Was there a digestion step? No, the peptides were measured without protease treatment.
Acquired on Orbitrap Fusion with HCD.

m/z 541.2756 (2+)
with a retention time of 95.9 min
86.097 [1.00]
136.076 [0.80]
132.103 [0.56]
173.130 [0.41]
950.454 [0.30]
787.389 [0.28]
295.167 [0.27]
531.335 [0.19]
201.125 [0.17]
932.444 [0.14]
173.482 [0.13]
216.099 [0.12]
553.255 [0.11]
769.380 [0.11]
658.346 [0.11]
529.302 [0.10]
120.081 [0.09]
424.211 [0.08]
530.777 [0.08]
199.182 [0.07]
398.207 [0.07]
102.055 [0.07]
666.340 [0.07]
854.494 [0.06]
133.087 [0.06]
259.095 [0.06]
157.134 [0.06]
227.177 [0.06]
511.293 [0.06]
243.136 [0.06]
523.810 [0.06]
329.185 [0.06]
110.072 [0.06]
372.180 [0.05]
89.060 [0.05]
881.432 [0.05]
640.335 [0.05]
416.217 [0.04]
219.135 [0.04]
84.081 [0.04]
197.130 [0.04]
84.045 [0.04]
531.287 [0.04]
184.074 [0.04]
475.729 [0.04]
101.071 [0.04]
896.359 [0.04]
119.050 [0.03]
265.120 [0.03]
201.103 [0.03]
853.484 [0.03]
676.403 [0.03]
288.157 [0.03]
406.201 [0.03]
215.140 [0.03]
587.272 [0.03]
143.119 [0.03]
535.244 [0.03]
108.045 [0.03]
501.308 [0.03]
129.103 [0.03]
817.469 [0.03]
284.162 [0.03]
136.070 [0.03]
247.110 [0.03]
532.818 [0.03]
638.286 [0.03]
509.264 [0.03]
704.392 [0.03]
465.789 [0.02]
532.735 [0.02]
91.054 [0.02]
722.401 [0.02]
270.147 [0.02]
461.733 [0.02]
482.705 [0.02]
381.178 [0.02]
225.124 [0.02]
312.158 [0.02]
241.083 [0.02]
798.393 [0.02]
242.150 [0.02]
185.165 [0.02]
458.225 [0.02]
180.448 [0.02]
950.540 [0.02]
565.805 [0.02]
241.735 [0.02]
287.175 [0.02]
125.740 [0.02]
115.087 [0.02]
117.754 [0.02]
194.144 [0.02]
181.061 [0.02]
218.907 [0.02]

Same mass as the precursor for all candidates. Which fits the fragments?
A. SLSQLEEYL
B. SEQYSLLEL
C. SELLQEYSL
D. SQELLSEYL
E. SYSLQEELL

Choose A, SLSQLEEYL.

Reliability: high
Ions assigned:
132.10: y1
295.17: y2
424.21: y3
553.26: y4
666.34: y5
881.43: y7
201.13: b2
288.16: b3
416.22: b4
529.30: b5
658.35: b6
787.39: b7
950.45: b8
406.20: y3-H2O
535.24: y4-H2O
270.15: b3-H2O
398.21: b4-H2O
511.29: b5-H2O
640.34: b6-H2O
769.38: b7-H2O
932.44: b8-H2O
173.13: a2
501.31: a5
215.14: int LE-CO
216.10: int SQ
225.12: int LE-H2O
241.08: int EE-H2O
242.15: int QL
243.14: int LE
259.10: int EE
329.19: int LSQ
372.18: int LEE
458.23: int SQLE
84.05: imm. E-H2O
86.10: imm. L/I
101.07: imm. Q
102.06: imm. E
136.08: imm. Y